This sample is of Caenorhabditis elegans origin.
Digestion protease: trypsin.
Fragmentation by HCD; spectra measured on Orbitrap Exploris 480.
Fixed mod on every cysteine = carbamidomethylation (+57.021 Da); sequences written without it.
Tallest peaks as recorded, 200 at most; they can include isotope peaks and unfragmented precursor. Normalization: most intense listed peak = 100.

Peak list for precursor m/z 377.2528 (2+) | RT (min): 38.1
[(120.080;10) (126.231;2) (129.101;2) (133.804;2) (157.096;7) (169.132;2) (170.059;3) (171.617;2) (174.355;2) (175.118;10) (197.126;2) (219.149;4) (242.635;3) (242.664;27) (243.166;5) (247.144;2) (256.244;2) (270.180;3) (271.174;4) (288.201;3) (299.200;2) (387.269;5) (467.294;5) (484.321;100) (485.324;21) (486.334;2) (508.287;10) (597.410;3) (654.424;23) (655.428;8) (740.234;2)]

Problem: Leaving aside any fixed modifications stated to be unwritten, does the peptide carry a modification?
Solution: No, none.

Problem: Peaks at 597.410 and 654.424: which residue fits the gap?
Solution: Taking the difference yields 57.014, in agreement with glycine (G), residue mass 57.021.

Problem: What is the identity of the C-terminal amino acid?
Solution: Arginine, symbol R.

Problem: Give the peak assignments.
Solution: 129.101 is a2 | 157.096 is b2 | 169.132 is int(PV-CO) | 175.118 is y1 | 197.126 is int(PV) | 242.664 is y4 2+ | 243.166 is y4 2+ 13C | 270.180 is b3 | 271.174 is y2-NH3 | 288.201 is y2 | 387.269 is y3 | 467.294 is y4-NH3 | 484.321 is y4 | 485.324 is y4 13C | 597.410 is y5 | 654.424 is y6 | 655.428 is y6 13C

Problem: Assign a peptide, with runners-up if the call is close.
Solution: {"VGIPVLR": "confident"}